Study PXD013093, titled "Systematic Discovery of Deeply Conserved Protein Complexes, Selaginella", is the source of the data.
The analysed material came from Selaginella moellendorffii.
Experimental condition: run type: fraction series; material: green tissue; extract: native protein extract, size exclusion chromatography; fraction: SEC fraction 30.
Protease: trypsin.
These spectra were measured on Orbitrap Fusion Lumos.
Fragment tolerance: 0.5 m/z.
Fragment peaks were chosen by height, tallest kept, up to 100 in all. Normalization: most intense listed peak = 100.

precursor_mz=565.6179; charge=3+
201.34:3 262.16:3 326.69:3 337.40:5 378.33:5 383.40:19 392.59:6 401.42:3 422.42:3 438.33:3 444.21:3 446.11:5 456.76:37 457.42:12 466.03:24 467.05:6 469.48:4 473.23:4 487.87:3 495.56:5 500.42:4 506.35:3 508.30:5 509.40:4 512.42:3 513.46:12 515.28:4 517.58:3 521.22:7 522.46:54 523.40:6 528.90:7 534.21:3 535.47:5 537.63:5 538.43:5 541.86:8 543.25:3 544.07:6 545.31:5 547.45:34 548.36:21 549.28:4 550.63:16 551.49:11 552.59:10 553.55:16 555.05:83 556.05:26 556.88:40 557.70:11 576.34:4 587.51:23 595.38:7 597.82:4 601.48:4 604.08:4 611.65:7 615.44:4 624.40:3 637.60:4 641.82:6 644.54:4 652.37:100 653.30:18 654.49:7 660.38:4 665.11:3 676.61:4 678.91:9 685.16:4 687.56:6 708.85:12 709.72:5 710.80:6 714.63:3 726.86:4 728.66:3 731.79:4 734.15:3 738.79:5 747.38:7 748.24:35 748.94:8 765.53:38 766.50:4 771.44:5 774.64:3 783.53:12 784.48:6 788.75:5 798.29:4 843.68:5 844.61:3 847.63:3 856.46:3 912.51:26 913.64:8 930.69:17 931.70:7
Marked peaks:
595.38: y(4)
652.37: y(5) +G
765.53: y(6) +L
912.51: y(7) +F
456.76: y(7)^2
555.05: y(9)^2 +PV
748.24: y(13)^2
201.34: b(2) +SL
587.51: b(6)
783.53: b(8) +PV
930.69: b(9) +F
466.03: b(9)^2
522.46: b(10)^2 +L
513.46: b(10)-H2O^2
541.86: b(11)-H2O^2
383.40: y(6)^2 or b(8)-H2O^2
653.30: y(5) M+1
766.50: y(6) M+1
784.48: b(8) M+1
913.64: y(7) M+1
931.70: b(9) M+1
First choice: SLDASIPVFLGW(diox)DSR
Estimated probability: 0.85
Monoisotopic mass: 1693.8312 Da; Precursor mass error: +0.4 ppm; Share of listed intensity explained: 51%; Backbone bonds with an ion: 6 of 14; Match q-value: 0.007; Observed mass: 1693.832 Da; Residues the ladder does not order: S1-L2, D3-I6, P7-V8, W12-R15